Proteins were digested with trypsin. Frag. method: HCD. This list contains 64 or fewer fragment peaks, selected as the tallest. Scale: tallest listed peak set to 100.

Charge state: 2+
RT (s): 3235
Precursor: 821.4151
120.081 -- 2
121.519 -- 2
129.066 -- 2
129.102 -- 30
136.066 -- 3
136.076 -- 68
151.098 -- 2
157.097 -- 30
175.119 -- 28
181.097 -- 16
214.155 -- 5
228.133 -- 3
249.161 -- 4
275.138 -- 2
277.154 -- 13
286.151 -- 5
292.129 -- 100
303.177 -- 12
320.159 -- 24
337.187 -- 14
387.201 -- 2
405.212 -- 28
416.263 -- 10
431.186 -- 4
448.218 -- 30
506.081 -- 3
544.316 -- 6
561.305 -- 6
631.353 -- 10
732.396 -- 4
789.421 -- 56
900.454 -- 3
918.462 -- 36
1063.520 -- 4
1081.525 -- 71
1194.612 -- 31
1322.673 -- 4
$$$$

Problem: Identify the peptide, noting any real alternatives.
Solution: {"(carb)-IYQIYEGTSQIQR": "99%"}

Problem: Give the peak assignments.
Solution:
mz,ion
175.119,y1
303.177,y2
416.263,y3
544.316,y4
631.353,y5
732.396,y6
789.421,y7
918.462,y8
1081.525,y9
1194.612,y10
1322.673,y11
157.097,b1
320.159,b2
448.218,b3
561.305,b4
286.151,y2-NH3
900.454,y8-H2O
1063.520,y9-H2O
431.186,b3-NH3
129.102,a1
249.161,int. IY-CO
277.154,int. IY
292.129,int. YQ
405.212,int. YQI
136.076,imm(Y)

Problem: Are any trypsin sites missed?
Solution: None were missed.

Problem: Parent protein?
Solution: Medium-chain specific acyl-CoA dehydrogenase, mitochondrial (ACADM, P11310), residues 396 to 408.

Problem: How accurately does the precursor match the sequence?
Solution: The calculated m/z equals 821.4152; accordingly, the error equals -0.1 ppm.

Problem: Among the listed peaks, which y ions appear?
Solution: y1, y2, y3, y4, y5, y6, y7, y8, y9, y10 and y11.